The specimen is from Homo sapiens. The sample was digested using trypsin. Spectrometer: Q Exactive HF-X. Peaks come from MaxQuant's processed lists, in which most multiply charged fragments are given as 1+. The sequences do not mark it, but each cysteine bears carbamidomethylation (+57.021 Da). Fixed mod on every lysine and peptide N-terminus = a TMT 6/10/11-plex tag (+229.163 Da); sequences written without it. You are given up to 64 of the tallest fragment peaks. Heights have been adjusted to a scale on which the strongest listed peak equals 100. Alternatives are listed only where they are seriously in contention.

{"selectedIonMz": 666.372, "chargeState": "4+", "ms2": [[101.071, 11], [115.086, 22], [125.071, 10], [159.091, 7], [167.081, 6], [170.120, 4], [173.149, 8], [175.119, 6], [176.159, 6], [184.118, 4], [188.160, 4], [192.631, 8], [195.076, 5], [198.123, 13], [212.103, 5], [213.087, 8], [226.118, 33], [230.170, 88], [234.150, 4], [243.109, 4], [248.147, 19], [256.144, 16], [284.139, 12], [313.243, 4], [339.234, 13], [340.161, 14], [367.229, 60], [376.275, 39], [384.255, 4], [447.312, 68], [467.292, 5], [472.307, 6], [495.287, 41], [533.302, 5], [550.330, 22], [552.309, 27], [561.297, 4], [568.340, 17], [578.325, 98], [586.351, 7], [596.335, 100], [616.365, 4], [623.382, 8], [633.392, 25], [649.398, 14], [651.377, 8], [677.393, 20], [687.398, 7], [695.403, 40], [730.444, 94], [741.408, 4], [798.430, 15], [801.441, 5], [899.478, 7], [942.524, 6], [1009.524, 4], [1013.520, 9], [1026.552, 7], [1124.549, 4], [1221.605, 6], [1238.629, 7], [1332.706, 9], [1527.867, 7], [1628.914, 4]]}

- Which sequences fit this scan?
  HQTVPQNTGGKNPDPWAK - 99%

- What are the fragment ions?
  101.07 immonium Q | 159.09 immonium W | 184.12 b1 2+ | 198.12 PQ-CO internal | 212.10 NP internal | 213.09 PD internal | 226.12 PQ internal | 230.17 cleaved tag | 243.11 QN internal | 248.15 b2 2+ | 256.14 PW-CO internal | 284.14 PW internal | 339.23 a1 | 340.16 PQN internal | 367.23 b1 | 376.28 y1 | 447.31 y2 | 467.29 a2 | 472.31 KN internal | 495.29 b2 | 568.34 a3 | 578.33 b3-H2O | 586.35 GGKN internal | 596.34 b3 | 616.37 y3-NH3 | 633.39 y3 | 677.39 b4-H2O | 695.40 b4 | 730.44 y4 | 942.52 y6 | 1527.87 y10 | 1628.91 y11

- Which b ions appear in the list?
  b1, b2, b3 and b4.

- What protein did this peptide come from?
  Serotransferrin (TF, P02787), residues 554 to 571.